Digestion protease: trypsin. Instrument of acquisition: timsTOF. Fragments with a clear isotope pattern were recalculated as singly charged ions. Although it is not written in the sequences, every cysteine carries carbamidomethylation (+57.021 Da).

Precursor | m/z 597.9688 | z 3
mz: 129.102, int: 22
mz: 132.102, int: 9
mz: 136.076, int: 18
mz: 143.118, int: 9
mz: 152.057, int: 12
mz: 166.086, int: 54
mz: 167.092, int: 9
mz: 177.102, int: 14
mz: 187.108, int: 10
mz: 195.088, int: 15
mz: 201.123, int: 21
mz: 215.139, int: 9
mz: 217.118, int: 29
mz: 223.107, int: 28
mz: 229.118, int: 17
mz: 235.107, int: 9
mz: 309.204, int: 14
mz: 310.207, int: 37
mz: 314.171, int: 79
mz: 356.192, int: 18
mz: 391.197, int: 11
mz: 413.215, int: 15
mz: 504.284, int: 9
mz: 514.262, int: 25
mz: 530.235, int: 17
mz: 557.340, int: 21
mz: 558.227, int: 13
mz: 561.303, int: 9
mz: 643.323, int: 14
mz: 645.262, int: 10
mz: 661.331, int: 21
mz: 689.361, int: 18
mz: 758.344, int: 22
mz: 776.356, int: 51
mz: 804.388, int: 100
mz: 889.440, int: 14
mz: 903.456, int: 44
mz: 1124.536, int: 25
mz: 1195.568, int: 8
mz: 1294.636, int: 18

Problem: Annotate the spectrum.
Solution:
m/z 132.102: y_1
m/z 167.092: int. GH-CO
m/z 195.088: int. GH
m/z 201.123: y_2-H2O
m/z 229.118: int. DL
m/z 356.192: y_3
m/z 391.197: b_3
m/z 413.215: y_4
m/z 504.284: b_4
m/z 514.262: y_5
m/z 561.303: b_5
m/z 643.323: y_6-H2O
m/z 661.331: y_6
m/z 689.361: b_6
m/z 758.344: y_7-H2O
m/z 776.356: y_7
m/z 804.388: b_7
m/z 889.440: y_8
m/z 903.456: b_8

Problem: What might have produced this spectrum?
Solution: KFDLGQDVIDFTGHSL
ID confidence: 99%

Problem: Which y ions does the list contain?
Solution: y1, y3, y4, y5, y6, y7 and y8.

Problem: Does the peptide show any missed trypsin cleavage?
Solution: 1; cleavage was missed after K1.